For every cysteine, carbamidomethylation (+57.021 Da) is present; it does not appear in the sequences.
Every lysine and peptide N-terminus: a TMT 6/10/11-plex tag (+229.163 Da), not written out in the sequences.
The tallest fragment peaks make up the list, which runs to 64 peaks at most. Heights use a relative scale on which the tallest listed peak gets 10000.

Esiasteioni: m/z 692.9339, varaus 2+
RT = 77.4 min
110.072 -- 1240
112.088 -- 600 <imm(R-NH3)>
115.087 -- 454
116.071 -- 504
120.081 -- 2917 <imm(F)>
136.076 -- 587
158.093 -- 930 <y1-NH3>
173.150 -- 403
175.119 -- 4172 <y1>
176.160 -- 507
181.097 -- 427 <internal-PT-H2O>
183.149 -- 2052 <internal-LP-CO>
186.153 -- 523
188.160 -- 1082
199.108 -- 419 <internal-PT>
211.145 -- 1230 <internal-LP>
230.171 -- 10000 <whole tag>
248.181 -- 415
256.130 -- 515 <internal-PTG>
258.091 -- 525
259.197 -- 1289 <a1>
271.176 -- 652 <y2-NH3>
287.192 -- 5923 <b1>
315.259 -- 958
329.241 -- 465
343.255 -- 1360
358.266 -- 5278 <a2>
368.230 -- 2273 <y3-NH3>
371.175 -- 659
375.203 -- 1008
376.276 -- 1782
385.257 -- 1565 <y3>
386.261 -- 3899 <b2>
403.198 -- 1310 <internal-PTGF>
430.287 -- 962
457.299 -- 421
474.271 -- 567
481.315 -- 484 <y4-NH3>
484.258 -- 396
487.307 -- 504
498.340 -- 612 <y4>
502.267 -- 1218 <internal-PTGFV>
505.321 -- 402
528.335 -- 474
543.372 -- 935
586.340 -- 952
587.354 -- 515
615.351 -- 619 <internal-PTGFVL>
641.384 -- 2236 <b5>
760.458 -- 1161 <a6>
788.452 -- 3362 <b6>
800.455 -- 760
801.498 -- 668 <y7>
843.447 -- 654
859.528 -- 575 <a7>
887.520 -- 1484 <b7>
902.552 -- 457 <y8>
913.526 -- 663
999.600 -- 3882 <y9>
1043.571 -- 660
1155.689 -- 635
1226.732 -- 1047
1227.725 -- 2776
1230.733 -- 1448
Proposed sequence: GVPTGFVLPIR
Probability correct: 99%
Calculated mass: 1383.8441 Da
Mass error: +6.6 ppm
Intensity explained: 70%
Cleavages seen: 9 of 10
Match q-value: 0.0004
Protein: C-1-tetrahydrofolate synthase, cytoplasmic (Mthfd1, Q922D8)
Position in protein: 879-889
Species: Mus musculus

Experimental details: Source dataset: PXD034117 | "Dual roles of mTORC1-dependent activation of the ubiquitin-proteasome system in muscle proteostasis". The biological material was derived from Mus musculus. Digestion protease: trypsin. Analysis was carried out on Q Exactive HF.